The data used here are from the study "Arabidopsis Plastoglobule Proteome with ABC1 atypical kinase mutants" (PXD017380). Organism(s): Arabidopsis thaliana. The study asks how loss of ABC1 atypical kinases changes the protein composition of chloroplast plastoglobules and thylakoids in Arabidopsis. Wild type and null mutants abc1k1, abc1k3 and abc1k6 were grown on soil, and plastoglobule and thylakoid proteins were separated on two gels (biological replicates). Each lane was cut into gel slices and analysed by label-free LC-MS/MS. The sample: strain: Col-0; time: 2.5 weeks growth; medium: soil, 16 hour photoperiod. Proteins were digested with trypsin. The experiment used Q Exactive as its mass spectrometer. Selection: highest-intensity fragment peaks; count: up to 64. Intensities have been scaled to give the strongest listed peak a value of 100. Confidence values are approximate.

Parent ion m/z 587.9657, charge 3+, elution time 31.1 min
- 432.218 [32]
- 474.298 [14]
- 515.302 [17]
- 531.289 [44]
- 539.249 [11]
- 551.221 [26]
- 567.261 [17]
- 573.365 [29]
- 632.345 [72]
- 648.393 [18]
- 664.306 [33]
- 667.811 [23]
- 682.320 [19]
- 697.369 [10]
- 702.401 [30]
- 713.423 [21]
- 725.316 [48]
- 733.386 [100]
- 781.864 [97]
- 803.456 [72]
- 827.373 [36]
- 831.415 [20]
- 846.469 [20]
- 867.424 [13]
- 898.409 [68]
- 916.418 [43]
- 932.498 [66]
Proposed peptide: EQSSHLYALTTVEQR
Match probability: 90%
Elemental formula: C75H120N22O27 | Calculated mass: 1760.8693 Da | Explained intensity: 49% | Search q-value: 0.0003 | Precursor neutral mass: 1760.875 Da | Order taken from the database: E1-L6, Y7-A8, E13-R15
Explained peaks:
  733.39 y6
  632.35 y5
  898.41 b8-H2O
  531.29 y4
  916.42 b8
  827.37 b7-H2O
  664.31 b6-H2O
  432.22 y3
  551.22 b5-H2O
  846.47 y7
  682.32 b6